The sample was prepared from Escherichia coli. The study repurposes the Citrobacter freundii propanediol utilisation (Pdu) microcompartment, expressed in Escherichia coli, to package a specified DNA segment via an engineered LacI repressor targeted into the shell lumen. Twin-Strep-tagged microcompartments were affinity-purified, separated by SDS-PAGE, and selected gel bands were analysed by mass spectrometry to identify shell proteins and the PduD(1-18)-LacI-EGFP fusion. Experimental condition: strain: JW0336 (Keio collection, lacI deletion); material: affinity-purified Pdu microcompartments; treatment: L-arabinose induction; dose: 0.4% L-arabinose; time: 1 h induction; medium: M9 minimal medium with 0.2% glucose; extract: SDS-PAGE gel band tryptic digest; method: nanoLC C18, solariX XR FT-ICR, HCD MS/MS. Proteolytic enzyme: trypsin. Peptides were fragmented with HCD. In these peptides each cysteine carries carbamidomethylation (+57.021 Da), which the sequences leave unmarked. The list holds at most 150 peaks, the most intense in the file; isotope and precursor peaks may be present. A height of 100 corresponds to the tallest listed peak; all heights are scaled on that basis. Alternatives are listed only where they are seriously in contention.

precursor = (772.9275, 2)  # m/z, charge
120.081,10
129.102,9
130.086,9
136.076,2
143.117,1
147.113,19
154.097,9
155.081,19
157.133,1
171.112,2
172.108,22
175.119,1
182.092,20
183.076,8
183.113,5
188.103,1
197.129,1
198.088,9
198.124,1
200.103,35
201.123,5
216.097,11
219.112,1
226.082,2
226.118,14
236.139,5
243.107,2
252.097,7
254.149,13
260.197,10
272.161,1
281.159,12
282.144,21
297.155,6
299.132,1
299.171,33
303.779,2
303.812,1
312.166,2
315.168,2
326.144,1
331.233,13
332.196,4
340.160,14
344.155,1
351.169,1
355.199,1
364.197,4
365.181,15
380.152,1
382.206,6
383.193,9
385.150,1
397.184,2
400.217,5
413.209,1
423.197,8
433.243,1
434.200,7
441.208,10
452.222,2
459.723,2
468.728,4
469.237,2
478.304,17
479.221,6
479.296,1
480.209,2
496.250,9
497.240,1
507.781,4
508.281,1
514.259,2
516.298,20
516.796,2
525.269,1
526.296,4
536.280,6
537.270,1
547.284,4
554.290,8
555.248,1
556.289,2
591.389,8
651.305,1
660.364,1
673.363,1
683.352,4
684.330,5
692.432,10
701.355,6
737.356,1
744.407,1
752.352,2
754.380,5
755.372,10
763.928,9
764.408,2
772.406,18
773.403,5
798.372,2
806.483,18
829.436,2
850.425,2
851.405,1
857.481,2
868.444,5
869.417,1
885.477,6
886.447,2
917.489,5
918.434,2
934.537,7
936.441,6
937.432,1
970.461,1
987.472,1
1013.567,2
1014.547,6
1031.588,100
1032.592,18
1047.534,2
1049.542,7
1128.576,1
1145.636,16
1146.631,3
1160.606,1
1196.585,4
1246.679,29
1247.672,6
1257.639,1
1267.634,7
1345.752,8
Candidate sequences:
  QAVTNPQNTLFAIK - secure, 99%
Mods: none; Elemental formula: C69H113N19O21; Theoretical neutral mass: 1543.8358 Da; Precursor mass error: +3.0 ppm; Explained intensity: 74%; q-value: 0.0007; Neutral mass: 1543.840 Da; Residues whose order the peaks leave open: Q1-A2
Matched peaks: 120.08 (imm(F)), 129.10 (y1-H2O), 130.09 (y1-NH3), 143.12 (int AV-CO), 147.11 (y1), 171.11 (int AV), 172.11 (a2), 182.09 (b2-H2O), 183.08 (b2-NH3), 183.11 (int VT-H2O), 188.10 (int TN-CO), 198.09 (int TN-H2O), 198.12 (int PQ-CO), 200.10 (b2), 201.12 (int VT), 216.10 (int TN), 219.11 (int FA), 226.12 (int PQ), 243.11 (int QN), 254.15 (int AVT-H2O), 260.20 (y2), 272.16 (int AVT), 281.16 (b3-H2O), 282.14 (b3-NH3), 297.16 (int VTN-H2O), 299.17 (b3), 315.17 (int VTN), 326.14 (int QNT-H2O), 331.23 (y3), 332.20 (int LFA), 340.16 (int NPQ), 344.16 (int QNT), 382.21 (b4-H2O), 383.19 (b4-NH3), 400.22 (b4), 433.24 (int TLFA), 441.21 (int TNPQ), 478.30 (y4), 496.25 (b5-H2O), 497.24 (b5-NH3), 507.78 (y9-NH3(2+)), 508.28 (y9-NH3(2+) 13C), 514.26 (b5), 516.30 (y9(2+)), 516.80 (y9(2+) 13C), 554.29 (int PQNTL), 591.39 (y5), 692.43 (y6), 763.93 (precursor-H2O(2+)), 764.41 (precursor-NH3(2+)), 806.48 (y7), 934.54 (y8), 936.44 (b9-H2O), 937.43 (b9-NH3), 1013.57 (y9-H2O), 1014.55 (y9-NH3), 1031.59 (y9), 1032.59 (y9 13C), 1049.54 (b10-H2O), 1145.64 (y10), 1146.63 (y10 13C), 1196.59 (b11-H2O), 1246.68 (y11), 1247.67 (y11 13C), 1267.63 (b12-H2O), 1345.75 (y12)